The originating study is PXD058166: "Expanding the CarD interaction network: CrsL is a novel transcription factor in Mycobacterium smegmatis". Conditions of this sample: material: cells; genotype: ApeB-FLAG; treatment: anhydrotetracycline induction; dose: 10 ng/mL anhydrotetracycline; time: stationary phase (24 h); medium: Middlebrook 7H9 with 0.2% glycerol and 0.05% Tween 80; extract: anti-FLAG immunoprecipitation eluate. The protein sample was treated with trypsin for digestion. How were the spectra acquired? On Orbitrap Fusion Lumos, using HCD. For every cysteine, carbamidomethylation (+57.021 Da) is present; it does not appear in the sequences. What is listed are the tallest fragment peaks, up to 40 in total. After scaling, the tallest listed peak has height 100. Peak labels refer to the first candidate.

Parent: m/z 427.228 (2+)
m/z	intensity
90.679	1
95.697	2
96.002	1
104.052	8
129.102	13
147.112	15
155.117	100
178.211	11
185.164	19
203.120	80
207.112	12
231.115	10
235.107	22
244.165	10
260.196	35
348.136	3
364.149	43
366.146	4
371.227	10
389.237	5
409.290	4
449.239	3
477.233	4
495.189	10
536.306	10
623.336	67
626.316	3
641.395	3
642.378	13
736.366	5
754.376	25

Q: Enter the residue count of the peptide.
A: Residue count: 7.

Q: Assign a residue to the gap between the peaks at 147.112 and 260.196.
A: A gap of 113.084 fits leucine or isoleucine (L/I), residue mass 113.084.

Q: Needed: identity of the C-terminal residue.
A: K, lysine.

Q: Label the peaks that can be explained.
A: 203.120 = a2; 623.336 = y5; 364.149 = SFE internal; 260.196 = y2; 754.376 = y6; 235.107 = SF internal; 147.112 = y1; 129.102 = y1-H2O; 207.112 = SF-CO internal; 495.189 = MSFE internal; 536.306 = y4; 371.227 = y3-H2O; 231.115 = b2; 104.052 = immonium M; 389.237 = y3; 736.366 = y6-H2O; 366.146 = MSF internal; 477.233 = SFEI internal; 348.136 = MSF-H2O internal

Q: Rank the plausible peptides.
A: VMSFEIK
Assignment confidence: very strong

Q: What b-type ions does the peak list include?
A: b2.